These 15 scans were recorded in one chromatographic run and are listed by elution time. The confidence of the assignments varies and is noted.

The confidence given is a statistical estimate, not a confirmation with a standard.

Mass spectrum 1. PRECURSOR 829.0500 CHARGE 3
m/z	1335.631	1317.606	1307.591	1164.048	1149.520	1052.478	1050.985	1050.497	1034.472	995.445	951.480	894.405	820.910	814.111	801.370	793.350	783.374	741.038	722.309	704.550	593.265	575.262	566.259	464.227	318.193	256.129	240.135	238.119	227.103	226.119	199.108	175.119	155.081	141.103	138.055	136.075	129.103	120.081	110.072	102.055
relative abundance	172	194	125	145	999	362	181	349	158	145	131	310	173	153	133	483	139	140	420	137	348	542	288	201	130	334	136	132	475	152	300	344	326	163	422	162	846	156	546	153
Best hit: ASPEPQRENASPAPGTTAEEAMSR isolated at M+1 (possible, 50%) / ASPEPQ[Deamidated]RENASPAPGTTAEEAMSR (unlikely, 20%) / ASPEPQREN[Deamidated]ASPAPGTTAEEAMSR (unlikely, 20%)
Labelled peaks (top candidate):
102.055: immonium E
155.081: PG internal
175.119: y1
199.108: PE-CO internal
226.119: PQ internal
227.103: PE internal
238.119: b3-H2O
256.129: b3
464.227: y4
566.259: y11-H2O(2+)
575.262: y11(2+)
593.265: y5
722.309: y6
793.350: y7
894.405: y8
995.445: y9
1034.472: y10-H2O
1050.497: y20(2+)
1052.478: y10
1149.520: y11
1317.606: y13
1335.631: b13

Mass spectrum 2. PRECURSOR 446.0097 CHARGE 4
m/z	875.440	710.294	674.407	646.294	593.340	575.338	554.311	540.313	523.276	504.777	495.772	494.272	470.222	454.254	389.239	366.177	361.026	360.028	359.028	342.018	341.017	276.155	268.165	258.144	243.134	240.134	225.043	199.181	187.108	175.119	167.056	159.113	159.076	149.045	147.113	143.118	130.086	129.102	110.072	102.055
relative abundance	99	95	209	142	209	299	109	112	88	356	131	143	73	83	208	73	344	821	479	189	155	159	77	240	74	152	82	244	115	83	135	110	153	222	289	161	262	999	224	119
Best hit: TGEKVKVEHVVSVLEK (confident, 99%)
Error: +0.1 ppm; Stretches of unproven order: T1-G2, E3-V5, K6-H9, S12-V13
Labelled peaks:
102.055: immonium E
110.072: immonium H
129.102: y1-H2O
130.086: y1-NH3
147.113: y1
159.076: b2
258.144: b5(2+)
276.155: y2
366.177: VEH internal
389.239: y3
494.272: KVEH internal
495.772: b9-H2O(2+)
504.777: b9(2+)
554.311: b10(2+)
575.338: y5
674.407: y6

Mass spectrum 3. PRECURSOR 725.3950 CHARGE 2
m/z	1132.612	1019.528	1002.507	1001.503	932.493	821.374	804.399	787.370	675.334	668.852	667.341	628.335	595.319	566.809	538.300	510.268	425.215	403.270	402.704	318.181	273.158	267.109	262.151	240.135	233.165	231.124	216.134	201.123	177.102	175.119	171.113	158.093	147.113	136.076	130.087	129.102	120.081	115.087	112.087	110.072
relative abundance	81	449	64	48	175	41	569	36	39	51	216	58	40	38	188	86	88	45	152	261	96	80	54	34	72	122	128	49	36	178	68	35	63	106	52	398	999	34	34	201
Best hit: LGFISKHELYSR (confident, 99%)
Error: -1.5 ppm; Stretches of unproven order: none
Labelled peaks:
110.072: immonium H
112.087: immonium R-NH3
120.081: immonium F
136.076: immonium Y
158.093: y1-NH3
171.113: b2
175.119: y1
201.123: IS internal
216.134: SK internal
262.151: y2
267.109: HE internal
318.181: b3
402.704: y6(2+)
425.215: y3
510.268: y8(2+)
538.300: y4
566.809: y9(2+)
667.341: y5
668.852: y11(2+)
787.370: y6-NH3
804.399: y6
932.493: y7
1002.507: y8-NH3
1019.528: y8
1132.612: y9

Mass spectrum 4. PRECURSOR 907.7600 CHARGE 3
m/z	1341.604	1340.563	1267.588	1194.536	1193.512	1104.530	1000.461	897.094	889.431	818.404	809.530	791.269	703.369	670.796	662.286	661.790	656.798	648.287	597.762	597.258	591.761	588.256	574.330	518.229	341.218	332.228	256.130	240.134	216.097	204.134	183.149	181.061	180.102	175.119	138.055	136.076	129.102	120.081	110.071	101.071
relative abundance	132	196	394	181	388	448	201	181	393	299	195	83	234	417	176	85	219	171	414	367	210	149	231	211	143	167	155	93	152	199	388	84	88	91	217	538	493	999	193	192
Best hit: TGPIQDHTGDGNFIYSQADENQKGK isolated at M+1 (probable, 90%)
Stretches of unproven order: T1-P3, I4-N12, S16-Q17, N21-Q22, G24-K25
Labelled peaks:
101.071: immonium Q
110.071: immonium H
120.081: immonium F
129.102: y1-H2O
136.076: immonium Y
204.134: y2
216.097: SQ internal
256.130: b3
332.228: y3
574.330: y5
588.256: b12-H2O(2+)
597.258: b12(2+)
597.762: b12(2+) 13C
661.790: b13-H2O(2+)
662.286: b13-NH3(2+)
670.796: b13(2+)
703.369: y6
818.404: y7
889.431: y8
1000.461: y9-NH3
1104.530: y10
1193.512: b12
1267.588: y11
1340.563: b13

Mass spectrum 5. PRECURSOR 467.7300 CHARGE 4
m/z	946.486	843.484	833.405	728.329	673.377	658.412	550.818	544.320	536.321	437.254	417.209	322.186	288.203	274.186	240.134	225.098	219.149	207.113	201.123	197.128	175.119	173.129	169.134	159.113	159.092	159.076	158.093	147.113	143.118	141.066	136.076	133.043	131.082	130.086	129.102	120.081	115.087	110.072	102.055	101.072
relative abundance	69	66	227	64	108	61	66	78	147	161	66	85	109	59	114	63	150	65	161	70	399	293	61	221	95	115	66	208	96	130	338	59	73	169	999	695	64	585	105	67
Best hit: ASVKEQ[Deamidated]DYLC[Carbamidomethyl]HVYVR (probable, 95%) / ASVKEQDYLC[Carbamidomethyl]HVYVR isolated at M+1 (unlikely, 5%)
Either deamidation, or the instrument picked a heavier isotope.
Error: -1.4 ppm; Stretches of unproven order: A1-S2, V3-Y8
Labelled peaks (top candidate):
102.055: immonium E
110.072: immonium H
131.082: a2
133.043: immonium C(cam)
136.076: immonium Y
141.066: b2-H2O
158.093: y1-NH3
159.076: b2
175.119: y1
240.134: b3-H2O
274.186: y2
417.209: y6(2+)
437.254: y3
536.321: y4
673.377: y5
833.405: y6
946.486: y7

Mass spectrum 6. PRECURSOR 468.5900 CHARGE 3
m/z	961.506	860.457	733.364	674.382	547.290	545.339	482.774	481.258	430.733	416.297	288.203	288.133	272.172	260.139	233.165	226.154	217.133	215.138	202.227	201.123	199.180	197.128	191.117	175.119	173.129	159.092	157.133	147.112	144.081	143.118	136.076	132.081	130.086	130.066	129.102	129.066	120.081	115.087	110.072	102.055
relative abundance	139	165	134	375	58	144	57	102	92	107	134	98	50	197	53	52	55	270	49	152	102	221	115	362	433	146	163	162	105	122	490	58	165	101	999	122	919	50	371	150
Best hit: ELTVTWEEKLR (confident, 99%)
Error: +1.8 ppm; Stretches of unproven order: E1-V4
Labelled peaks:
102.055: a1
159.092: immonium W
175.119: y1
215.138: a2
288.203: y2
416.297: y3
430.733: y6(2+)
481.258: y7(2+)
545.339: y4
674.382: y5
860.457: y6
961.506: y7

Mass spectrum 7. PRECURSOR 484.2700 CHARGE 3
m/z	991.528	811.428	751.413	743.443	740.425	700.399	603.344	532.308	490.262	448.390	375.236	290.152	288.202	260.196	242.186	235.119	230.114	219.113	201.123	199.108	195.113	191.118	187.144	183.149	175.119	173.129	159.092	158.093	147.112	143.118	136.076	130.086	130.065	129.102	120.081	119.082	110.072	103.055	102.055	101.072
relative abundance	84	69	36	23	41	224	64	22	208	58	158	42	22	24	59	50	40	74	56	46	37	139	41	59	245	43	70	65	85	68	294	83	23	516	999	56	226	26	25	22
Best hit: FALKYQPIDSIR (probable, 90%)
Error: -6.8 ppm; Stretches of unproven order: F1-A2, L3-K4, Y5-Q6
Labelled peaks:
101.072: immonium Q
120.081: immonium F
136.076: immonium Y
158.093: y1-NH3
173.129: SI-CO internal
175.119: y1
191.118: a2
201.123: SI internal
219.113: b2
242.186: LK internal
288.202: y2
375.236: y3
490.262: y4
603.344: y5
700.399: y6
751.413: b6
811.428: y7-NH3
991.528: y8

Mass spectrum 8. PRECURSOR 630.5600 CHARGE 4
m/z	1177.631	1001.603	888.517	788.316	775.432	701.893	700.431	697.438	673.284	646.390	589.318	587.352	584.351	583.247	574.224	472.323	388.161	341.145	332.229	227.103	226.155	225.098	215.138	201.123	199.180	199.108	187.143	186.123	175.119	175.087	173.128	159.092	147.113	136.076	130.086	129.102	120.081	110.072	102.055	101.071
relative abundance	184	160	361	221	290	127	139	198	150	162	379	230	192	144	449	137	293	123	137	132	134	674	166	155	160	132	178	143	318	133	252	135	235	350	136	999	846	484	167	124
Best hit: SHYADVDPENQNFLLESNLGKK isolated at M+1 (possible, 60%) / SHYADVDPEN[Deamidated]QNFLLESNLGKK (unlikely, 10%) / SHYADVDPENQ[Deamidated]NFLLESNLGKK (unlikely, 10%) / SHYADVDPENQN[Deamidated]FLLESNLGKK (unlikely, 10%)
Labelled peaks (top candidate):
101.071: immonium Q
102.055: immonium E
110.072: immonium H
120.081: immonium F
129.102: y1-H2O
130.086: y1-NH3
136.076: immonium Y
147.113: y1
186.123: GK internal
199.108: PE-CO internal
225.098: b2
227.103: PE internal
332.229: y3
341.145: PEN internal
388.161: b3
574.224: b5
583.247: PENQN internal
646.390: y6
673.284: b6
775.432: y7
788.316: b7
888.517: y8
1001.603: y9

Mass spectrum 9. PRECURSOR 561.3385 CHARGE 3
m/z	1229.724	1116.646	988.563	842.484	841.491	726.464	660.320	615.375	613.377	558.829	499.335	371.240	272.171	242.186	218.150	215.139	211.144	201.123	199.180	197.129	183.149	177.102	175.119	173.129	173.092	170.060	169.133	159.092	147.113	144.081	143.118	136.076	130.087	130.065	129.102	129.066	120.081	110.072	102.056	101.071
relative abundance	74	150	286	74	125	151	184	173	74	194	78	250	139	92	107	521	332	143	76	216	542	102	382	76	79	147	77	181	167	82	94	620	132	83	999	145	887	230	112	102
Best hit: EIPIIKFDLNKPVR (confident, 99%)
Error: +0.6 ppm; Stretches of unproven order: E1-I4, P12-V13
Labelled peaks:
102.056: a1
120.081: immonium F
175.119: y1
215.139: a2
371.240: y3
499.335: y4
558.829: y9(2+)
613.377: y5
615.375: y10(2+)
726.464: y6
841.491: y7
988.563: y8
1116.646: y9
1229.724: y10

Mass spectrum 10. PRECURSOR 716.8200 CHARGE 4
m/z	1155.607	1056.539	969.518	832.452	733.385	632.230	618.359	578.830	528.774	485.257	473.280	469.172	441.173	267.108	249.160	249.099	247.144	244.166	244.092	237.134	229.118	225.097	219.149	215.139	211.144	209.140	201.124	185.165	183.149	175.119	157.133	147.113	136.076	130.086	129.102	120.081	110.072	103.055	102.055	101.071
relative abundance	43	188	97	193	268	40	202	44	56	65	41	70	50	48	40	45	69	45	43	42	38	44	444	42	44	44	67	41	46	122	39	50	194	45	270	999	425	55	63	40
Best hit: FVSDEHYDEN[Deamidated]EDDLVSHVDGSVISR (possible, 60%) / FVSDEHYDENEDDLVSHVDGSVISR isolated at M+1 (unlikely, 30%)
Either deamidation, or the instrument picked a heavier isotope.
Labelled peaks (top candidate):
102.055: immonium E
110.072: immonium H
120.081: immonium F
136.076: immonium Y
175.119: y1
201.124: IS internal
209.140: HV-CO internal
219.149: a2
225.097: SH internal
229.118: DL internal
237.134: HV internal
247.144: b2
249.099: EH-H2O internal
267.108: EH internal
485.257: y9(2+)
528.774: y10(2+)
618.359: y6
733.385: y7
832.452: y8
969.518: y9
1056.539: y10
1155.607: y11

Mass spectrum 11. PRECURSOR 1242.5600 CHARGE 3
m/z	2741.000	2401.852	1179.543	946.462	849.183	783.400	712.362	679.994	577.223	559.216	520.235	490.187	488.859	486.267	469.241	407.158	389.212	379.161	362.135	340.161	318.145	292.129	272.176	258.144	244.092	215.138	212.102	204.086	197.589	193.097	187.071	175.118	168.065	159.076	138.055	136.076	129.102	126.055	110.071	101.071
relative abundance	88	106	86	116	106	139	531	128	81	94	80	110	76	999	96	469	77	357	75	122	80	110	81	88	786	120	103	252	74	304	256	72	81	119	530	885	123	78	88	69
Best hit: DAGYITSPGYPQDYPSHQNC[Carbamidomethyl]EWIVYAPEPNQK isolated at M+1 (likely, 70%) / DAGYITSPGYPQDYPSHQN[Deamidated]C[Carbamidomethyl]EWIVYAPEPNQK (unlikely, 5%) / DAGYITSPGYPQDYPSHQ[Deamidated]NC[Carbamidomethyl]EWIVYAPEPNQK (unlikely, 5%)
Labelled peaks (top candidate):
101.071: immonium Q
110.071: immonium H
129.102: y1-H2O
136.076: immonium Y
159.076: a2
187.071: b2
212.102: PN internal
215.138: IT internal
244.092: b3
258.144: y2-NH3
292.129: AGY internal
318.145: PGY internal
340.161: PNQ internal
379.161: a4
389.212: y3
407.158: b4
469.241: y4-NH3
486.267: y4
520.235: b5
712.362: y6
783.400: y7
946.462: y8

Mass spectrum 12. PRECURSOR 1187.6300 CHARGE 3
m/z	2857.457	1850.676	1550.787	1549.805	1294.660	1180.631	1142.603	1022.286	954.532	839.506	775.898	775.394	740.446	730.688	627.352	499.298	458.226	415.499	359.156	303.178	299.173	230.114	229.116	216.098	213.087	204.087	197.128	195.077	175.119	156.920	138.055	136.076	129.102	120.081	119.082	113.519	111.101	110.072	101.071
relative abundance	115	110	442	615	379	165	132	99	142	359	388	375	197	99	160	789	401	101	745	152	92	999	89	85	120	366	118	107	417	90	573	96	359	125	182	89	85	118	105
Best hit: TQEVLQAVAEKVKEESQLPGTGGPEDVLQPVQR isolated at M+1 (probable, 90%)
Stretches of unproven order: T1-Q2, L5-L18, P19-T21, P24-E25, P30-V31
Labelled peaks:
101.071: immonium Q
175.119: y1
197.128: PV internal
213.087: b2-NH3
216.098: SQ internal
229.116: EV internal
230.114: b2
299.173: QAV internal
303.178: y2
359.156: b3
458.226: b4
499.298: y4
627.352: y5
740.446: y6
775.394: y15(2+)
775.898: y15(2+) 13C
839.506: y7
954.532: y8
1180.631: y10
1294.660: y12
1549.805: y15

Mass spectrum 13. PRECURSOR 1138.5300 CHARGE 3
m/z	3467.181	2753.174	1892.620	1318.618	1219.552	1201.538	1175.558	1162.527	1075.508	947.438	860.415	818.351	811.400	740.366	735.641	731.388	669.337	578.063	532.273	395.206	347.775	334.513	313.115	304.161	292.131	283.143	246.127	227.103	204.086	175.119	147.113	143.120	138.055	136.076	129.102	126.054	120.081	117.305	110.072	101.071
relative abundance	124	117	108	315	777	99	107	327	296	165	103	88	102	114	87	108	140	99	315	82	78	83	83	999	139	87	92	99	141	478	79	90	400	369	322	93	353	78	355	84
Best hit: SPLHYAAANC[Carbamidomethyl]NYQC[Carbamidomethyl]LFALVGSGASVNDLDER isolated at M+1 (probable, 85%)
Stretches of unproven order: S1-A6, N9-L18, G22-A23, V25-D27, L28-D29
Labelled peaks:
101.071: immonium Q
110.072: immonium H
120.081: immonium F
136.076: immonium Y
175.119: y1
292.131: YQ internal
304.161: y2
532.273: y4
669.337: b6
740.366: b7
811.400: b8
860.415: y7
947.438: y8
1075.508: y10
1162.527: y11
1201.538: y12-H2O
1219.552: y12
1318.618: y13

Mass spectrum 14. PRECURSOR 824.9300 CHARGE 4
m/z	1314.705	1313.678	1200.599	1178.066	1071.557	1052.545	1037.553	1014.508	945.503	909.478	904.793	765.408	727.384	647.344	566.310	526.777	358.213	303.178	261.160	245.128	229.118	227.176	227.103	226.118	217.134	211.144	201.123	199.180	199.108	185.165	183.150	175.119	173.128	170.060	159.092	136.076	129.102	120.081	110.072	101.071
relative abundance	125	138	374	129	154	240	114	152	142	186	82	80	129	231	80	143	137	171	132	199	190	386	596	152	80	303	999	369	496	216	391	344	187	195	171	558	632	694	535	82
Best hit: DLPEPLFTNKLSETFLHIYQYVSKEQR isolated at M+1 (likely, 75%) / DLPEPLFTN[Deamidated]KLSETFLHIYQYVSKEQR (unlikely, 10%)
Either deamidation, or the instrument picked a heavier isotope.
Labelled peaks (top candidate):
101.071: immonium Q
110.072: immonium H
120.081: immonium F
136.076: immonium Y
175.119: y1
183.150: LP-CO internal
199.108: PE-CO internal
201.123: a2
211.144: LP internal
227.103: PE internal
229.118: b2
261.160: LF internal
303.178: y2
358.213: PLF internal
647.344: y5
909.478: y7
1014.508: y16(2+)
1037.553: y8
1200.599: y9
1313.678: y10

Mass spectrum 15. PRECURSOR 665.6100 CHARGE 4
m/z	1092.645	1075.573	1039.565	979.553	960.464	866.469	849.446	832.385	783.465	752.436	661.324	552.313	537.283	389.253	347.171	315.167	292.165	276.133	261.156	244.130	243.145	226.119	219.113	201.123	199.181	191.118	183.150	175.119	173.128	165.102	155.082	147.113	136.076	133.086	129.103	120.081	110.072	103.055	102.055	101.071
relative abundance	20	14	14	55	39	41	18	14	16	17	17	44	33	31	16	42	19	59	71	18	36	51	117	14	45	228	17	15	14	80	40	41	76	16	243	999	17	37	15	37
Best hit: FAFQAEVNRMMKLIINSLYKNK isolated at M+1 (possible, 40%) / FAFQAEVN[Deamidated]RMMKLIINSLYKNK (unlikely, 25%) / FAFQ[Deamidated]AEVNRMMKLIINSLYKNK (unlikely, 25%)
Labelled peaks (top candidate):
101.071: immonium Q
102.055: immonium E
120.081: immonium F
129.103: y1-H2O
136.076: immonium Y
147.113: y1
173.128: SL-CO internal
191.118: a2
201.123: SL internal
219.113: b2
243.145: y2-H2O
244.130: y2-NH3
261.156: y2
276.133: FQ internal
292.165: YK internal
315.167: INS internal
347.171: AFQ internal
389.253: y3
552.313: y4
752.436: y6
849.446: y7-NH3
866.469: y7
979.553: y8
1092.645: y9

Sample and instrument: The sample under study is from Homo sapiens. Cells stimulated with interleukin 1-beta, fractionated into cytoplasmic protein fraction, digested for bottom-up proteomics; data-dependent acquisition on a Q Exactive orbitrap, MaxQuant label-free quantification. The sample: material: primary fibroblasts; treatment: interleukin 1-beta; extract: cytoplasmic fraction; method: Q Exactive, data-dependent, label-free. Proteins were cut into peptides with trypsin. The experiment used HCD for fragmentation.